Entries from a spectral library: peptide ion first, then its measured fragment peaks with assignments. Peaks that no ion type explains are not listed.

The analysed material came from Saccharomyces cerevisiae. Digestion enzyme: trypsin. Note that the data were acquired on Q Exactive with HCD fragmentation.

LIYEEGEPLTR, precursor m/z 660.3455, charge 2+
136.076  0.555 = Imm-Y
175.119  0.264 = y1
199.180  1.000 = a2
227.175  0.413 = b2
265.117  0.147 = internal YE-CO
293.112  0.155 = internal YE
486.302  0.429 = y4
672.366  0.383 = y6
801.401  0.458 = y7
930.446  0.510 = y8
1093.516  0.843 = y9
Certainty: 0.99

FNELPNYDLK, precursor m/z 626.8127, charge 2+
120.081  1.000 = Imm-F
129.103  0.223 = y1-H2O
136.076  0.387 = Imm-Y
147.113  0.203 = y1
245.093  0.113 = b2-NH3
260.197  0.093 = y2
262.119  0.438 = b2
357.176  0.081 = internal NEL
374.136  0.211 = b3-NH3
391.162  0.242 = b3
490.195  0.314 = internal PNYD
538.290  0.084 = y4
749.383  0.698 = y6
862.467  0.096 = y7
991.516  0.064 = y8
Certainty: 0.99

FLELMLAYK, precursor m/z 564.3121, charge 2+
86.097  0.684 = Imm-L/I
120.081  1.000 = Imm-F
136.075  0.083 = Imm-Y
147.112  0.094 = y1
233.164  0.635 = a2
261.160  0.091 = b2
310.177  0.068 = y2
381.211  0.073 = y3
625.338  0.113 = y5
867.459  0.256 = y7
980.545  0.069 = y8
Certainty: 0.99